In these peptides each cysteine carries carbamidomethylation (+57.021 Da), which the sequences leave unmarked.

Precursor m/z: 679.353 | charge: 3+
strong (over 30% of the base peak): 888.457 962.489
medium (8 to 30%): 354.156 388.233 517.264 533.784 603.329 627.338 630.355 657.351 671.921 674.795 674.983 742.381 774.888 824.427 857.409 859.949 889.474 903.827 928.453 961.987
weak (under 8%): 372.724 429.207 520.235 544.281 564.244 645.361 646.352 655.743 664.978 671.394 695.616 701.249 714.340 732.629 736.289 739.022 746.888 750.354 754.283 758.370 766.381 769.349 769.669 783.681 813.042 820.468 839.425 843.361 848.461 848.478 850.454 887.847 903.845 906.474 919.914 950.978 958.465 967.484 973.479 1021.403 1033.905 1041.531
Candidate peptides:
1. LFGAVEHLQLAN(deam)SYGLFR, probability 99%
Mods: deamidation on N12 | Formula: C95H142N24O26 | Calculated monoisotopic mass: 2035.0527 Da | Backbone bonds with an ion: 9 of 17 | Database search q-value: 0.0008 | Taxon: Homo sapiens | Stretches of unproven order: E6-Q9, S13-R18
Matched peaks:
y7++: 429.21
y6+: 742.38
y13-NH3++: 766.38
y13++: 774.89
y14++: 824.43
y7+: 857.41
y15++: 859.95
y16++: 888.46
y8+: 928.45
y17++: 961.99
y17++ iso1: 962.49
y9+: 1041.53

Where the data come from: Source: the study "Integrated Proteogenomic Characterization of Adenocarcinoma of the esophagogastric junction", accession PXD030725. The sample analysed here came from Homo sapiens. Conditions of this sample: material: esophagogastric junction tissue. Enzyme: trypsin. The peptides were measured on autoflex.